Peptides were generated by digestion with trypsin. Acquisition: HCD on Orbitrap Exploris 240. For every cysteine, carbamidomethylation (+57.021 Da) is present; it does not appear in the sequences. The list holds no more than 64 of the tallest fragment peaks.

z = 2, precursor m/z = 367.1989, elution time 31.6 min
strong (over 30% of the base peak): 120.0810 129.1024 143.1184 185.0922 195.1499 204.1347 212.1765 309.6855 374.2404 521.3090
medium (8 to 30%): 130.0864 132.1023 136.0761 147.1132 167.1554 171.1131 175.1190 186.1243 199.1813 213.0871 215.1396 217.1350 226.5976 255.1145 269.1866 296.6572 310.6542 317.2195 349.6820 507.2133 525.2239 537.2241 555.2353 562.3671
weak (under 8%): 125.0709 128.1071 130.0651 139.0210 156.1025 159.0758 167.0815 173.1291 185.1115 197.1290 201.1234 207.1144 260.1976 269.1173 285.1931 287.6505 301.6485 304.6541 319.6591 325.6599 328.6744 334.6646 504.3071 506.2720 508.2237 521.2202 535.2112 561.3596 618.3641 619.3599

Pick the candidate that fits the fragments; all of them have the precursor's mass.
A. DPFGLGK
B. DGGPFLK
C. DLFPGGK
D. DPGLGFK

A; DPFGLGK. Matched b and y ions by option: 8 for A, 4 for B, 4 for C and 5 for D.

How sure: 99%
Matched peaks: 120.0810 Imm-F, 129.1024 y1-H2O+, 130.0864 y1-NH3+, 147.1132 y1+, 185.0922 a2+, 186.1243 y2-H2O+, 204.1347 y2+, 213.0871 b2+, 309.6855 y6++, 317.2195 y3+, 374.2404 y4+, 521.3090 y5+, 618.3641 y6+